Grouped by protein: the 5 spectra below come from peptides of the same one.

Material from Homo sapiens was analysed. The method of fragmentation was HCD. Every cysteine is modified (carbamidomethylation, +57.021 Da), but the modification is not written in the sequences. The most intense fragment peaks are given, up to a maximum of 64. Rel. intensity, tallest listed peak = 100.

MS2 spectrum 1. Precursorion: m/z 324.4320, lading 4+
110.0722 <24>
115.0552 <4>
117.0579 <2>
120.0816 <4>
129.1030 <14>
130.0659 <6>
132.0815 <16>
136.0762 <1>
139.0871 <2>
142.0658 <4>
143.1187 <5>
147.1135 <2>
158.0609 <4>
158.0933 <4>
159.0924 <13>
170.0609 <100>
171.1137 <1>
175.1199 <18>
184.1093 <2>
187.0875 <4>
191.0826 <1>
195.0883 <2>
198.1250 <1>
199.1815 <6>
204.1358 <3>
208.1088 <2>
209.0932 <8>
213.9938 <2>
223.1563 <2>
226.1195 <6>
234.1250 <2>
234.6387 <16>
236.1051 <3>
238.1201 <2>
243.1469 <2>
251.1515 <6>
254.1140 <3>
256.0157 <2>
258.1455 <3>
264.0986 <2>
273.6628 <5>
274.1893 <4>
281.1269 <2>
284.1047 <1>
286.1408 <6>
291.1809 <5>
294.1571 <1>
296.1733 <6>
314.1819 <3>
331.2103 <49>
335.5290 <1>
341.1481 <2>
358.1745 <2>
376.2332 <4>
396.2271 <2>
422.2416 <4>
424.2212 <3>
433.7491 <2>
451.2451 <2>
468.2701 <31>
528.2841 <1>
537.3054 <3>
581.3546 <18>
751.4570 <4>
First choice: WNKDGILHGVR
Confidence: 0.99
Alternative assignments: -
Peaks accounted for:
110.0722 <24> = imm. H
115.0552 <4> = none
117.0579 <2> = none
120.0816 <4> = none
129.1030 <14> = none
130.0659 <6> = none
132.0815 <16> = none
136.0762 <1> = none
139.0871 <2> = none
142.0658 <4> = none
143.1187 <5> = internal GI-CO
147.1135 <2> = none
158.0609 <4> = none
158.0933 <4> = y1-NH3
159.0924 <13> = imm. W
170.0609 <100> = none
171.1137 <1> = internal GI
175.1199 <18> = y1
184.1093 <2> = none
187.0875 <4> = none
191.0826 <1> = none
195.0883 <2> = internal HG
198.1250 <1> = none
199.1815 <6> = none
204.1358 <3> = none
208.1088 <2> = none
209.0932 <8> = none
213.9938 <2> = none
223.1563 <2> = internal LH-CO
226.1195 <6> = none
234.1250 <2> = none
234.6387 <16> = y4^2+
236.1051 <3> = none
238.1201 <2> = none
243.1469 <2> = internal NK
251.1515 <6> = internal LH
254.1140 <3> = none
256.0157 <2> = none
258.1455 <3> = none
264.0986 <2> = none
273.6628 <5> = none
274.1893 <4> = y2
281.1269 <2> = none
284.1047 <1> = b2-NH3
286.1408 <6> = internal DGI
291.1809 <5> = y5^2+
294.1571 <1> = internal HGV
296.1733 <6> = none
314.1819 <3> = y3-NH3
331.2103 <49> = y3
335.5290 <1> = none
341.1481 <2> = none
358.1745 <2> = internal NKD
376.2332 <4> = y7^2+
396.2271 <2> = none
422.2416 <4> = none
424.2212 <3> = none
433.7491 <2> = y8^2+
451.2451 <2> = y4-NH3
468.2701 <31> = y4
528.2841 <1> = none
537.3054 <3> = none
581.3546 <18> = y5
751.4570 <4> = y7

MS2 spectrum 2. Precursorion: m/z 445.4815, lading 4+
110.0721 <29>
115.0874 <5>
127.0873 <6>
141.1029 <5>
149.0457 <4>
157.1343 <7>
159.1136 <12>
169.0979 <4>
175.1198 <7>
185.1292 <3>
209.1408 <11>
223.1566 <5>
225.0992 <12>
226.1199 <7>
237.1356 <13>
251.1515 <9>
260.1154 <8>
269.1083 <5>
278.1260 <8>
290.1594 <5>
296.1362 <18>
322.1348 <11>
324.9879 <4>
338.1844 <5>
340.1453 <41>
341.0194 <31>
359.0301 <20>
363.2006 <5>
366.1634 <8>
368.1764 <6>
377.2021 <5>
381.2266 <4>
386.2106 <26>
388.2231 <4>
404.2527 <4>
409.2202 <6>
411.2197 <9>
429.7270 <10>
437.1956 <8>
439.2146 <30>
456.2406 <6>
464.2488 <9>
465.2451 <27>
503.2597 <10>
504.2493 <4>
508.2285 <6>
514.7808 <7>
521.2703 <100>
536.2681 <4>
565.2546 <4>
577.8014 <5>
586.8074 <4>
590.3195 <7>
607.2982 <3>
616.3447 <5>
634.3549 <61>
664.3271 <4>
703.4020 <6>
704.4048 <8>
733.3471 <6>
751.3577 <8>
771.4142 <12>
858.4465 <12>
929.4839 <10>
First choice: AMHVPAGSVASHLGTTSR
Confidence: 0.99
Alternative assignments: -
Peaks accounted for:
110.0721 <29> = imm. H
115.0874 <5> = none
127.0873 <6> = none
141.1029 <5> = internal PA-CO
149.0457 <4> = none
157.1343 <7> = none
159.1136 <12> = none
169.0979 <4> = internal PA
175.1198 <7> = y1
185.1292 <3> = none
209.1408 <11> = internal HV-CO
223.1566 <5> = internal HL-CO
225.0992 <12> = internal SH
226.1199 <7> = internal PAG
237.1356 <13> = internal HV
251.1515 <9> = internal HL
260.1154 <8> = none
269.1083 <5> = internal MH
278.1260 <8> = internal ASH-H2O
290.1594 <5> = none
296.1362 <18> = internal ASH
322.1348 <11> = b3-H2O
324.9879 <4> = none
338.1844 <5> = internal SHL
340.1453 <41> = b3
341.0194 <31> = none
359.0301 <20> = none
363.2006 <5> = y3
366.1634 <8> = none
368.1764 <6> = internal MHV
377.2021 <5> = y7-H2O^2+
381.2266 <4> = none
386.2106 <26> = y7^2+
388.2231 <4> = none
404.2527 <4> = none
409.2202 <6> = internal ASHL
411.2197 <9> = a4
429.7270 <10> = y8^2+
437.1956 <8> = none
439.2146 <30> = b4
456.2406 <6> = y9-H2O^2+
464.2488 <9> = y4
465.2451 <27> = y9^2+
503.2597 <10> = y5-H2O
504.2493 <4> = none
508.2285 <6> = none
514.7808 <7> = y10^2+
521.2703 <100> = y5
536.2681 <4> = b5
565.2546 <4> = none
577.8014 <5> = y12-H2O^2+
586.8074 <4> = y12^2+
590.3195 <7> = none
607.2982 <3> = none
616.3447 <5> = y6-H2O
634.3549 <61> = y6
664.3271 <4> = b7
703.4020 <6> = none
704.4048 <8> = none
733.3471 <6> = b8-H2O
751.3577 <8> = b8
771.4142 <12> = y7
858.4465 <12> = y8
929.4839 <10> = y9

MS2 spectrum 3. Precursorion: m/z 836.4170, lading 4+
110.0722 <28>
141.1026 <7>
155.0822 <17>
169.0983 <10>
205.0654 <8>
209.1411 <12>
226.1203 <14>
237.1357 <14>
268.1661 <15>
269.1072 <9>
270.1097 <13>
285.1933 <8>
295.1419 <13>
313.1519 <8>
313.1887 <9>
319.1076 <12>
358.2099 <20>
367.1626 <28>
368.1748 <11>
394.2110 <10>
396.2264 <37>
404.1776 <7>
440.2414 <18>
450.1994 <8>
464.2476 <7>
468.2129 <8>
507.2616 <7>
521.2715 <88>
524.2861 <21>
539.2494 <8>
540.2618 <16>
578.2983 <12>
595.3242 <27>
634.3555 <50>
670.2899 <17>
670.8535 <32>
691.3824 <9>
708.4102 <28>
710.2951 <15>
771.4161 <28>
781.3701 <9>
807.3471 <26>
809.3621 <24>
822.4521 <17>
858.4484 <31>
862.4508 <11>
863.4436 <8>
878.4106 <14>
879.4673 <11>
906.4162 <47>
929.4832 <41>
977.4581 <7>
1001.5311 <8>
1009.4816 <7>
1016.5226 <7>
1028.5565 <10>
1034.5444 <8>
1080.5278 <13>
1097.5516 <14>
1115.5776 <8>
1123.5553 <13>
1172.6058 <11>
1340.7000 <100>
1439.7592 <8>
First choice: PGLQQALNGM(+15.99)APPGDTAMHVPAGSVASHLGTTSR
Confidence: 0.99
Alternative assignments: -
Peaks accounted for:
110.0722 <28> = imm. H
141.1026 <7> = internal AP-CO
155.0822 <17> = b2
169.0983 <10> = internal AP
205.0654 <8> = internal GM(+15.99)
209.1411 <12> = internal HV-CO
226.1203 <14> = internal PAG
237.1357 <14> = internal HV
268.1661 <15> = b3
269.1072 <9> = internal MH
270.1097 <13> = internal PGD
285.1933 <8> = none
295.1419 <13> = none
313.1519 <8> = internal PAGS
313.1887 <9> = internal QAL
319.1076 <12> = internal NGM(+15.99)
358.2099 <20> = none
367.1626 <28> = internal PPGD
368.1748 <11> = internal MHV
394.2110 <10> = none
396.2264 <37> = b4
404.1776 <7> = none
440.2414 <18> = none
450.1994 <8> = none
464.2476 <7> = y4
468.2129 <8> = internal PPGDT
507.2616 <7> = b5-NH3
521.2715 <88> = y5
524.2861 <21> = b5
539.2494 <8> = internal PPGDTA
540.2618 <16> = none
578.2983 <12> = b6-NH3
595.3242 <27> = b6
634.3555 <50> = y6
670.2899 <17> = none
670.8535 <32> = y14^2+
691.3824 <9> = b7-NH3
708.4102 <28> = b7
710.2951 <15> = none
771.4161 <28> = y7
781.3701 <9> = none
807.3471 <26> = none
809.3621 <24> = none
822.4521 <17> = b8
858.4484 <31> = y8
862.4508 <11> = b9-NH3
863.4436 <8> = none
878.4106 <14> = none
879.4673 <11> = b9
906.4162 <47> = none
929.4832 <41> = y9
977.4581 <7> = none
1001.5311 <8> = none
1009.4816 <7> = b10-NH3
1016.5226 <7> = none
1028.5565 <10> = y10
1034.5444 <8> = none
1080.5278 <13> = b11-NH3
1097.5516 <14> = b11
1115.5776 <8> = y11
1123.5553 <13> = y23^2+
1172.6058 <11> = y12
1340.7000 <100> = y14
1439.7592 <8> = y15

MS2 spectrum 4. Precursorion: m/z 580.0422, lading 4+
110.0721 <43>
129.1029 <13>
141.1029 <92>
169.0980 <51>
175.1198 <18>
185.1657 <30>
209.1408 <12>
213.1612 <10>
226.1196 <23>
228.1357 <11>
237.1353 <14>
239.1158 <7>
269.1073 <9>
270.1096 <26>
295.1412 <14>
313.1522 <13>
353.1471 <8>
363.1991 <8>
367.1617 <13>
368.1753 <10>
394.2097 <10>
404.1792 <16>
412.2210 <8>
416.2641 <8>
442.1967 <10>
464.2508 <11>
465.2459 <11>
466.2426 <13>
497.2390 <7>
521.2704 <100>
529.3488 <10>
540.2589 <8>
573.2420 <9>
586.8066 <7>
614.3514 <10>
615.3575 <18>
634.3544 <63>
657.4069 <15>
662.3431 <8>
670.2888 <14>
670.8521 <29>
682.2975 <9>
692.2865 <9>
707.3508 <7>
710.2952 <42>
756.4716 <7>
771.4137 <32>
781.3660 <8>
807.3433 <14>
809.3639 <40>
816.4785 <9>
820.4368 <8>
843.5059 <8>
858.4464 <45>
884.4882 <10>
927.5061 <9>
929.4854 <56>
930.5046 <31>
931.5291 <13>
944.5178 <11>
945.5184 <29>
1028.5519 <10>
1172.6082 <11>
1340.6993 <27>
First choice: APPGDTAMHVPAGSVASHLGTTSR
Confidence: 0.99
Alternative assignments: -
Peaks accounted for:
110.0721 <43> = imm. H
129.1029 <13> = none
141.1029 <92> = a2
169.0980 <51> = b2
175.1198 <18> = y1
185.1657 <30> = none
209.1408 <12> = internal HV-CO
213.1612 <10> = none
226.1196 <23> = internal PAG
228.1357 <11> = none
237.1353 <14> = internal HV
239.1158 <7> = none
269.1073 <9> = internal MH
270.1096 <26> = internal PGD
295.1412 <14> = none
313.1522 <13> = internal PAGS
353.1471 <8> = none
363.1991 <8> = y3
367.1617 <13> = internal PPGD
368.1753 <10> = internal MHV
394.2097 <10> = none
404.1792 <16> = none
412.2210 <8> = internal PAGSV
416.2641 <8> = none
442.1967 <10> = internal PGDTA
464.2508 <11> = y4
465.2459 <11> = y9^2+
466.2426 <13> = none
497.2390 <7> = none
521.2704 <100> = y5
529.3488 <10> = none
540.2589 <8> = none
573.2420 <9> = none
586.8066 <7> = y12^2+
614.3514 <10> = none
615.3575 <18> = none
634.3544 <63> = y6
657.4069 <15> = none
662.3431 <8> = y14-NH3^2+
670.2888 <14> = none
670.8521 <29> = y14^2+
682.2975 <9> = none
692.2865 <9> = none
707.3508 <7> = none
710.2952 <42> = none
756.4716 <7> = none
771.4137 <32> = y7
781.3660 <8> = none
807.3433 <14> = none
809.3639 <40> = none
816.4785 <9> = none
820.4368 <8> = none
843.5059 <8> = none
858.4464 <45> = y8
884.4882 <10> = none
927.5061 <9> = none
929.4854 <56> = y9
930.5046 <31> = none
931.5291 <13> = none
944.5178 <11> = none
945.5184 <29> = none
1028.5519 <10> = y10
1172.6082 <11> = y12
1340.6993 <27> = y14

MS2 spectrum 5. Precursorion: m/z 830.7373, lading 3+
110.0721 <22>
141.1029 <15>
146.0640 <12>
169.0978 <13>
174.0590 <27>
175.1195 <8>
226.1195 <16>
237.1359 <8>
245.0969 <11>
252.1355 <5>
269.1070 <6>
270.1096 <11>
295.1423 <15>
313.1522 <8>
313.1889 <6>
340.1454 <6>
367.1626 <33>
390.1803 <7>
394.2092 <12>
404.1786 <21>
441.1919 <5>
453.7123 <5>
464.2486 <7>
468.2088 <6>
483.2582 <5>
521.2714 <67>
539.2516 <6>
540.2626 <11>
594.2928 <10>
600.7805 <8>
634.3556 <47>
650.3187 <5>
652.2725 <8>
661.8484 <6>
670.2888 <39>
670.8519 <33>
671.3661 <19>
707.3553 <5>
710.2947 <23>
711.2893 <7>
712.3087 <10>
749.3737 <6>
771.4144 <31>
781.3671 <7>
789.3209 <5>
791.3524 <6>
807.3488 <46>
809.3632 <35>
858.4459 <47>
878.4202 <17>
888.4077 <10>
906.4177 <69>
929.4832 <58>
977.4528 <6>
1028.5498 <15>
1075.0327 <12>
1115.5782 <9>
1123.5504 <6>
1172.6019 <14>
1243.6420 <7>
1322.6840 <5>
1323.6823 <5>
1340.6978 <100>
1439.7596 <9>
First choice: (+42.01)-MAPPGDTAMHVPAGSVASHLGTTSR
Confidence: 0.99
Alternative assignments: -
Peaks accounted for:
110.0721 <22> = imm. H
141.1029 <15> = internal AP-CO
146.0640 <12> = a1
169.0978 <13> = internal AP
174.0590 <27> = b1
175.1195 <8> = y1
226.1195 <16> = internal PAG
237.1359 <8> = internal HV
245.0969 <11> = b2
252.1355 <5> = y5-H2O^2+
269.1070 <6> = internal MH
270.1096 <11> = internal PGD
295.1423 <15> = none
313.1522 <8> = internal PAGS
313.1889 <6> = none
340.1454 <6> = internal AMH
367.1626 <33> = internal PPGD
390.1803 <7> = none
394.2092 <12> = none
404.1786 <21> = none
441.1919 <5> = internal TAMH
453.7123 <5> = none
464.2486 <7> = y4
468.2088 <6> = internal PPGDT
483.2582 <5> = internal PAGSVA
521.2714 <67> = y5
539.2516 <6> = internal PPGDTA
540.2626 <11> = none
594.2928 <10> = none
600.7805 <8> = none
634.3556 <47> = y6
650.3187 <5> = none
652.2725 <8> = none
661.8484 <6> = y14-H2O^2+
670.2888 <39> = none
670.8519 <33> = y14^2+
671.3661 <19> = none
707.3553 <5> = none
710.2947 <23> = none
711.2893 <7> = none
712.3087 <10> = b7
749.3737 <6> = y23^3+
771.4144 <31> = y7
781.3671 <7> = b16^2+
789.3209 <5> = none
791.3524 <6> = none
807.3488 <46> = none
809.3632 <35> = none
858.4459 <47> = y8
878.4202 <17> = none
888.4077 <10> = none
906.4177 <69> = none
929.4832 <58> = y9
977.4528 <6> = none
1028.5498 <15> = y10
1075.0327 <12> = y22^2+
1115.5782 <9> = y11
1123.5504 <6> = y23^2+
1172.6019 <14> = y12
1243.6420 <7> = y13
1322.6840 <5> = y14-H2O
1323.6823 <5> = y14-NH3
1340.6978 <100> = y14
1439.7596 <9> = y15

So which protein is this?
Tumor necrosis factor ligand superfamily member 8 (TNFSF8, P32971).

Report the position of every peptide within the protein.
PGLQQALNGMAPPGDTAMHVPAGSVASHLGTTSR (3-36), MAPPGDTAMHVPAGSVASHLGTTSR (12-36), APPGDTAMHVPAGSVASHLGTTSR (13-36), AMHVPAGSVASHLGTTSR (19-36), WNKDGILHGVR (115-125).

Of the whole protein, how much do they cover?
Coverage = 45/234 residues = 19%.